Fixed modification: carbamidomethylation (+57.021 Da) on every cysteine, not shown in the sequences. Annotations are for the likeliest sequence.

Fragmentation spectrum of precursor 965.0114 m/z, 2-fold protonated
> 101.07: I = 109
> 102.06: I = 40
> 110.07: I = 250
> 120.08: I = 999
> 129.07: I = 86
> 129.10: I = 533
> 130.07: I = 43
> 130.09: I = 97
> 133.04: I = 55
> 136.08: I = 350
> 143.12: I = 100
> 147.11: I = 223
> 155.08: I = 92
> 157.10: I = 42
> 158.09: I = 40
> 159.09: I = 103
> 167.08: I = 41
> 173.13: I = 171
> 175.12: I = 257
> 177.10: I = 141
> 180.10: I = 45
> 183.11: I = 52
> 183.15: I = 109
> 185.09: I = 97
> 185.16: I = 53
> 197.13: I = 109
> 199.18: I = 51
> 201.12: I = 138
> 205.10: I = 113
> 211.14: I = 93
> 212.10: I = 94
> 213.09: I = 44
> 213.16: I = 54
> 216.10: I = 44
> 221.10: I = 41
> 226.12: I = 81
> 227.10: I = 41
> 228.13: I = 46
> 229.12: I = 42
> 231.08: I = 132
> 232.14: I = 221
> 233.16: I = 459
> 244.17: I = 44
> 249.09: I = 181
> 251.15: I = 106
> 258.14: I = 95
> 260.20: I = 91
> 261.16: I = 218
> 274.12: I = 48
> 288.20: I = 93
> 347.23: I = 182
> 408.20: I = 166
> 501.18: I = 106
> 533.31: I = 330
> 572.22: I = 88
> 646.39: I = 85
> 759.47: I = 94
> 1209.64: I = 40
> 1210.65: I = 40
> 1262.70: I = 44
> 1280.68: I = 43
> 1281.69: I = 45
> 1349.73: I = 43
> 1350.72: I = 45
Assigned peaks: F immonium 120.08, y1-H2O 129.10, y1-NH3 130.09, y1 147.11, W immonium 159.09, a2 233.16, y2 260.20, b2 261.16, y3 347.23, b3 408.20, y4 533.31, y5 646.39, y6 759.47, y11 1262.70, y12 1349.73, y12 13C 1350.72
Interpretation: FIM[+15.9949]TASSDTTVLIWSLK [probable, 90%]
Calculated mass: 1927.9965 Da
Cleavages seen: 10 of 16
Source protein: Transducin beta-like protein 2 (TBL2, Q9Y4P3)
Position in protein: 202-218

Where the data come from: Sample origin: Homo sapiens. The digesting enzyme was trypsin. These are HCD spectra.